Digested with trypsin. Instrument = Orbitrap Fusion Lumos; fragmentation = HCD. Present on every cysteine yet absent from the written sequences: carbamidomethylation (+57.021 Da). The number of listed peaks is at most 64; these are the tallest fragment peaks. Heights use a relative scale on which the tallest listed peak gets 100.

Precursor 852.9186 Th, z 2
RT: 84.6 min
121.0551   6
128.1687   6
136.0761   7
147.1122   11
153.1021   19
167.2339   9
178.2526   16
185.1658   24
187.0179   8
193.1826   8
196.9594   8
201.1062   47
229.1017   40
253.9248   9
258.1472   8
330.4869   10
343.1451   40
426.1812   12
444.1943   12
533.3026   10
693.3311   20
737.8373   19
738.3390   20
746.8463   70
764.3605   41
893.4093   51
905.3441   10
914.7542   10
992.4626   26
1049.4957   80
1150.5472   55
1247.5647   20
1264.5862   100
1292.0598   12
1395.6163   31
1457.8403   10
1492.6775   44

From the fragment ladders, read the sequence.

The uncharged mass of the precursor at m/z 852.9186 (2+) is 1703.823 Da.

The y ions, taken from the C-terminus, build up from water plus a proton (19.018):
y1 147.1122: +128.0944 = K
y ion 533.3026: +386.1904 = a gap, not read here
y ion 693.3311: +160.0285 = C(+57.02)
y ion 764.3605: +71.0294 = A
y ion 893.4093: +129.0488 = E
y ion 992.4626: +99.0533 = V
y ion 1049.4957: +57.0331 = G
y ion 1150.5472: +101.0515 = T
y ion 1264.5862: +114.0390 = N
y ion 1395.6163: +131.0301 = M
y ion 1492.6775: +97.0612 = P
From the end of the y ladder to the whole peptide (MH+): 212.15 = maybe L/I + V; order not shown

Putting the steps together: [212.15]PMNTGVEAC[386.1904]K. This is not a full sequence.

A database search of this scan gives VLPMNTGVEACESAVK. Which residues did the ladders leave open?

212.15: VL, 212.152 by calculation
386.1904: ESAV, 386.180 by calculation
The whole peptide comes to 1703.822 Da, against 1703.823 measured.

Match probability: 99%
Peaks accounted for: 147.1122 is y1 | 185.1658 is a2 | 201.1062 is PM-CO internal | 229.1017 is PM internal | 258.1472 is TGV internal | 343.1451 is PMN internal | 444.1943 is PMNT internal | 533.3026 is y5 | 693.3311 is y6 | 737.8373 is y14-H2O^2 | 738.3390 is y14-NH3^2 | 746.8463 is y14^2 | 764.3605 is y7 | 893.4093 is y8 | 992.4626 is y9 | 1049.4957 is y10 | 1150.5472 is y11 | 1247.5647 is y12-NH3 | 1264.5862 is y12 | 1395.6163 is y13 | 1492.6775 is y14